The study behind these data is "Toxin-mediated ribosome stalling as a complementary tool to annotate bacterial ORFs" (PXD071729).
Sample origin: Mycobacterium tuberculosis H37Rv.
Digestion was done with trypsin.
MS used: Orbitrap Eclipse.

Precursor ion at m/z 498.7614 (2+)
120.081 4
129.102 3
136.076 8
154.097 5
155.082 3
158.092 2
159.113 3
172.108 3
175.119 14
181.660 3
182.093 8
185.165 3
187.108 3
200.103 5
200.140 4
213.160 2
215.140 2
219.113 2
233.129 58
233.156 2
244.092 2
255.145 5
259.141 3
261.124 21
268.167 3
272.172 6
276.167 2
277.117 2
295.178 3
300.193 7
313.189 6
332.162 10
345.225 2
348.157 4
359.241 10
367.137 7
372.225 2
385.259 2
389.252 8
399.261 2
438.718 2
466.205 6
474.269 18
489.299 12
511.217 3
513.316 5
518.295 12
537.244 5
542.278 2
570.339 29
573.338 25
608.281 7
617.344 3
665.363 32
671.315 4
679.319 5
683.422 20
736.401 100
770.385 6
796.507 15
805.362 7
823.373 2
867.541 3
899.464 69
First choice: PYAFEITR
Match confidence: very high
Chemical formula: C47H69N11O13
Explained intensity: 56%
Bonds covered: 7 of 7
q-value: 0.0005
Neutral mass: 995.508 Da
Residues the ladder does not order: none
Peak labels: 120.081 (immonium F), 136.076 (immonium Y), 158.092 (y1-NH3+), 175.119 (y1+), 215.140 (int. IT), 219.113 (int. AF), 233.129 (a2+), 259.141 (y2-NH3+), 261.124 (b2+), 276.167 (y2+), 277.117 (int. FE), 332.162 (b3+), 348.157 (int. AFE), 372.225 (y3-NH3+), 389.252 (y3+), 511.217 (int. YAFE), 518.295 (y4+), 665.363 (y5+), 736.401 (y6+), 899.464 (y7+)